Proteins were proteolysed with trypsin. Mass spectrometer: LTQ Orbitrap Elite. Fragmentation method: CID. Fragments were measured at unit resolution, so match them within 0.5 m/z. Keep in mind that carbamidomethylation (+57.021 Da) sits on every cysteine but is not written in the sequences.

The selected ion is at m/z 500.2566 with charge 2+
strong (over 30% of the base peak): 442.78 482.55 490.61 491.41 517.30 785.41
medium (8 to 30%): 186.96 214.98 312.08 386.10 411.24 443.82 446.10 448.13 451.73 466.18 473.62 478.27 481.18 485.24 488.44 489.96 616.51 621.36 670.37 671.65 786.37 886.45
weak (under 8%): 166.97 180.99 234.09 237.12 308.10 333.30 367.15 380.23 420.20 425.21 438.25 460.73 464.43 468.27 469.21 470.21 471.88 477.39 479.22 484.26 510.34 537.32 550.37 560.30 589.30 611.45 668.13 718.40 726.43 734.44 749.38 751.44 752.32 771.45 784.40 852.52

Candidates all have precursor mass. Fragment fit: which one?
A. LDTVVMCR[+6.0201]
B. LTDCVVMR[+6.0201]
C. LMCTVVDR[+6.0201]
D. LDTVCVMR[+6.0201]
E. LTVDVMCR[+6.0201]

LTDCVVMR[+6.0201], option B.

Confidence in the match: near certain, 99%
Fragment matches:
mz,ion
491.41,precursor-H2O^2
785.41,y(6)
312.08,y(2) or b(3)-H2O
786.37,y(6)+i
489.96,b(4)
411.24,y(3)
214.98,b(2)
670.37,y(5)
886.45,y(7)
186.96,a(2)
510.34,y(4)
589.30,b(5)